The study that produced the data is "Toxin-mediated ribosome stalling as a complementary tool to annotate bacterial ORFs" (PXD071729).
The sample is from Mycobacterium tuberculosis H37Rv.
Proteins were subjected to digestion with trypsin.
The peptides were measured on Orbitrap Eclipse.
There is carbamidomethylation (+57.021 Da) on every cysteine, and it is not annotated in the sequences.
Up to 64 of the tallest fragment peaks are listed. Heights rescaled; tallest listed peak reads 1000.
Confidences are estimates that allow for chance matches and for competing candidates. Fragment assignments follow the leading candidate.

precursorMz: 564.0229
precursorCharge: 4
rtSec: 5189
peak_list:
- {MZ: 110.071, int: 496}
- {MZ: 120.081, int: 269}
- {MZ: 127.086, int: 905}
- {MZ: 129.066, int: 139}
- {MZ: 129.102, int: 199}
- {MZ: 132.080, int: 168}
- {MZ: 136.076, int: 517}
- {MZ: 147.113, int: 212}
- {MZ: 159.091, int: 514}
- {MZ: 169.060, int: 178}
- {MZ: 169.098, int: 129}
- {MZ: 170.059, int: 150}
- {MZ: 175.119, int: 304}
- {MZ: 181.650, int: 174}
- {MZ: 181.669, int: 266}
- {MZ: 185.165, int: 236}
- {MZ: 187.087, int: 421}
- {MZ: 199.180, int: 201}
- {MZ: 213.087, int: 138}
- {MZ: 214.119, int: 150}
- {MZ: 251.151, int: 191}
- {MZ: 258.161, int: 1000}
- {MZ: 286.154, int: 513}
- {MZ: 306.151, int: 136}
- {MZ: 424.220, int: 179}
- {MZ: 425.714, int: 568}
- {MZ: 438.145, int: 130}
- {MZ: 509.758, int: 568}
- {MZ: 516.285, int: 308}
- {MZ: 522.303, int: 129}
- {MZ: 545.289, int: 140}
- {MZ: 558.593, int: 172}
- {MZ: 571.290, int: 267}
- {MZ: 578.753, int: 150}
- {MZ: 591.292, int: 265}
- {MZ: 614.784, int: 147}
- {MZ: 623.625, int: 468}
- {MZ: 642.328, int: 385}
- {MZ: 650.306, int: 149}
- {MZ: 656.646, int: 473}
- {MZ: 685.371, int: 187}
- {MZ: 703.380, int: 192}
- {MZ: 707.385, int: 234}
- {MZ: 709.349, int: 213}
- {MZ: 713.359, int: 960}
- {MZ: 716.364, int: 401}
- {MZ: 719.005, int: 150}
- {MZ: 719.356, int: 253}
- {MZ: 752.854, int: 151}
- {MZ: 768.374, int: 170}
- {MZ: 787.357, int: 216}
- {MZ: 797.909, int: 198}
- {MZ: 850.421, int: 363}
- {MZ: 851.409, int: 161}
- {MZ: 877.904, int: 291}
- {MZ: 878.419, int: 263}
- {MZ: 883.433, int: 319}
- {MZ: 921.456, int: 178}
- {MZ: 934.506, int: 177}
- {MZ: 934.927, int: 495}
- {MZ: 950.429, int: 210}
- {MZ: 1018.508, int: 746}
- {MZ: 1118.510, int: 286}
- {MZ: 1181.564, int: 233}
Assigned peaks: 147.113 [y1 +K], 424.220 [y4 +GGY], 571.290 [y5 +F], 642.328 [y6 +A], 713.359 [y7 +A], 850.421 [y8 +H], 425.714 [y8 2+], 921.456 [y9 +A], 1018.508 [y10 +P], 509.758 [y10 2+], 1181.564 [y11 +Y], 591.292 [y11 2+], 716.364 [y13 2+ +HL], 877.904 [y15 2+ +CY], 934.927 [y16 2+ +N], 623.625 [y16 3+], 656.646 [y17 3+ +V], 286.154 [b2 +VW], 129.102 [y1-H2O], 258.161 [a2], 169.098 [internal PA], 214.119 [internal VN], 251.151 [internal HL], 438.145 [internal NCY], 110.071 [immonium H], 120.081 [immonium F], 136.076 [immonium Y], 159.091 [immonium W]
Best candidate: VWVNCYHLYPAHAAFGGYK (confidence 0.99)
Modifications: only the fixed ones; Chemical formula: C108H145N27O25S; Monoisotopic mass: 2252.0626 Da; Bond coverage: 13 of 18; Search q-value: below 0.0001; Order not shown by the fragments: V1-W2, C5-Y6, H7-L8, G16-Y18